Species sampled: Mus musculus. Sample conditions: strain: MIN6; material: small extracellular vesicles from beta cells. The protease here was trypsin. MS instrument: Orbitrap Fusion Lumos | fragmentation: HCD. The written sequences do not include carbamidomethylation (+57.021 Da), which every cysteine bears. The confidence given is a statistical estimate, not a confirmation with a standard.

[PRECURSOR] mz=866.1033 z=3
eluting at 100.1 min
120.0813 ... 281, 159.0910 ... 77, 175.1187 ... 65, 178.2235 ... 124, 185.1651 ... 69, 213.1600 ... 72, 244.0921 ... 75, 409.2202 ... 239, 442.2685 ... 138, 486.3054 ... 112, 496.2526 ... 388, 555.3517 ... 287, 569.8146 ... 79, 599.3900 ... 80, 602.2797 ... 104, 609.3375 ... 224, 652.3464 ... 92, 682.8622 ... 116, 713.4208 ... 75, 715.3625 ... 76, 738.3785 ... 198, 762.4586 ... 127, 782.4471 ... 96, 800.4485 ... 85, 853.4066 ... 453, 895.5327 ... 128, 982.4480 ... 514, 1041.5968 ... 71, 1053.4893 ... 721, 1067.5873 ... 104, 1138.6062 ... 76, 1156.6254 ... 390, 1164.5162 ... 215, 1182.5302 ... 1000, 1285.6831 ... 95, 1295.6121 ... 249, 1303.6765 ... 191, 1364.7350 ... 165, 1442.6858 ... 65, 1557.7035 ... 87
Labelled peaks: 175.1187 is y1; 486.3054 is y4; 599.3900 is y5; 762.4586 is y6; 1067.5873 is y9; 1364.7350 is y12; 682.8622 is y12^2; 120.0813 is imm. F; 159.0910 is imm. W
Suggested sequence: SSEWPVFGVGWPAEGTFYLPTIR (0.90)
Elemental formula: C125H174N28O33 | Monoisotopic mass: 2595.2798 Da | Intensity explained: 14% | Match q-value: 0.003 | Observed mass: 2595.288 Da | Cleavage: one end was not made by the enzyme